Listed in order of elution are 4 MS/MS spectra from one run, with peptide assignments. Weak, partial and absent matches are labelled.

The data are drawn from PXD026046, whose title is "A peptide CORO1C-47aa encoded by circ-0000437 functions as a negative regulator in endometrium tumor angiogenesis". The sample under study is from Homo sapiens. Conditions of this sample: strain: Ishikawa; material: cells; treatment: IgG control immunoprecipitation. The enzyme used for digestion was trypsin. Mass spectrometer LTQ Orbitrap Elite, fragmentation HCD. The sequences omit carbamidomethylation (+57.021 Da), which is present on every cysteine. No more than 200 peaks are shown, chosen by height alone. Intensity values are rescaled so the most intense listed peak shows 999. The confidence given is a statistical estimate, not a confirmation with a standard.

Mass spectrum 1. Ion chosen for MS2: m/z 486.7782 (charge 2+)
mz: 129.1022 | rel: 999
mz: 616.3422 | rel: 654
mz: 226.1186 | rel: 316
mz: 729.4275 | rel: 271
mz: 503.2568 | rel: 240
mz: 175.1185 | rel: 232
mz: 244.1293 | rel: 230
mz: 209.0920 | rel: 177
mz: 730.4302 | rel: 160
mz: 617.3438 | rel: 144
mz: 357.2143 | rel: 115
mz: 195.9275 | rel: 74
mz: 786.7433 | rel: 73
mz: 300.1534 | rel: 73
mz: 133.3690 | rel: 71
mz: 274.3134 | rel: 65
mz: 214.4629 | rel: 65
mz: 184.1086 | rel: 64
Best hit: DKIIVNDR
Match confidence: high
PTMs: none
Elemental formula: C41H73N13O14
Cleavages seen: 4 of 7
Fragment matches:
y1	175.1185
b2-H2O	226.1186
b2	244.1293
b3	357.2143
y4	503.2568
y5	616.3422
y5 isotope	617.3438
y6	729.4275
y6 isotope	730.4302

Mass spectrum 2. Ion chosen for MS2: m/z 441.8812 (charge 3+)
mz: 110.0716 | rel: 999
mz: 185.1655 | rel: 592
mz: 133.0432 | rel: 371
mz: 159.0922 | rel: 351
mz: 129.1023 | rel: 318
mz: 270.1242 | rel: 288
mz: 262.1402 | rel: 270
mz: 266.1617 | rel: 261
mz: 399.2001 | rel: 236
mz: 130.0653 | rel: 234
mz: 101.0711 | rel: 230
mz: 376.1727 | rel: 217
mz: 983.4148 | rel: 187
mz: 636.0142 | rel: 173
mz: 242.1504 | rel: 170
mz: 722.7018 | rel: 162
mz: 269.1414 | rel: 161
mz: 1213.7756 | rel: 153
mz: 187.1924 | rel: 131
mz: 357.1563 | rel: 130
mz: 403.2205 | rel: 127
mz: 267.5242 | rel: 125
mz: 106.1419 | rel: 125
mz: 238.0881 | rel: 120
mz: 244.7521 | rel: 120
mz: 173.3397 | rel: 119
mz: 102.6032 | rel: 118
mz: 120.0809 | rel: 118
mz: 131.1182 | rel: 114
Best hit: unassigned

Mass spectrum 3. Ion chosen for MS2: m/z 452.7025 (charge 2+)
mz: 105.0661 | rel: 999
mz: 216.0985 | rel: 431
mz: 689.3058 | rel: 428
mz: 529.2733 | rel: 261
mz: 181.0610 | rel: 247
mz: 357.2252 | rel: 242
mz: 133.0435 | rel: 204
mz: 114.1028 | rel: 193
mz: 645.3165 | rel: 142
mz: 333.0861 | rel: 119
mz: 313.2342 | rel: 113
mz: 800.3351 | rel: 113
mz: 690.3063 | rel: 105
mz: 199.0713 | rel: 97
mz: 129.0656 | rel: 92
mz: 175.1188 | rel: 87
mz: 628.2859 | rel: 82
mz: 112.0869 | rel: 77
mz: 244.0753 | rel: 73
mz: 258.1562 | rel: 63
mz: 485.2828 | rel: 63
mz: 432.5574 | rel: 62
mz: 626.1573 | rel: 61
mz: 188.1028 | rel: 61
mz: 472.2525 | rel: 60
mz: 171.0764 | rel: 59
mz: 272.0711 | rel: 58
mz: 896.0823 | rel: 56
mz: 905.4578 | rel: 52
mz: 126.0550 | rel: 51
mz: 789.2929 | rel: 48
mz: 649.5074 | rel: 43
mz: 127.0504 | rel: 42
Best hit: QSCPAGER
Match confidence: high
PTMs: only the fixed ones
Elemental formula: C34H57N13O14S
Cleavages seen: 3 of 7
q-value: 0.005
Fragment matches:
immonium R-NH3	112.0869
immonium C(cam)	133.0435
y1	175.1188
a2	188.1028
b2-NH3	199.0713
b2	216.0985
y5	529.2733
y6	689.3058
y6 isotope	690.3063

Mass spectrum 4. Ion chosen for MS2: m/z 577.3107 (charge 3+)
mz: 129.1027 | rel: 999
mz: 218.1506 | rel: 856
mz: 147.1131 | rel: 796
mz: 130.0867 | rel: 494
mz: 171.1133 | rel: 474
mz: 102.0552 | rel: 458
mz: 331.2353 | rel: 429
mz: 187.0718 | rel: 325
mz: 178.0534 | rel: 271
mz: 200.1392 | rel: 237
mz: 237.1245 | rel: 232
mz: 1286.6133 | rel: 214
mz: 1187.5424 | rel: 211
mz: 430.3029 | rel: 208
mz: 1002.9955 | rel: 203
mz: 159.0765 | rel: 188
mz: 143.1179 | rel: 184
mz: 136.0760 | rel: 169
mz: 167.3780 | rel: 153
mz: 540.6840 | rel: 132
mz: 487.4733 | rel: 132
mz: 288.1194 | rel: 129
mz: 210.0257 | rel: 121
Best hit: LGETYKDHENIVIAK
Match confidence: high
PTMs: none
Elemental formula: C77H124N20O25
Cleavages seen: 6 of 14
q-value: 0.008
Fragment matches:
immonium E	102.0552
y1-H2O	129.1027
y1-NH3	130.0867
immonium Y	136.0760
a2	143.1179
y1	147.1131
internal-GE-CO	159.0765
b2	171.1133
internal-GE	187.0718
y2-H2O	200.1392
y2	218.1506
internal-GET	288.1194
y3	331.2353
y4	430.3029
b10	1187.5424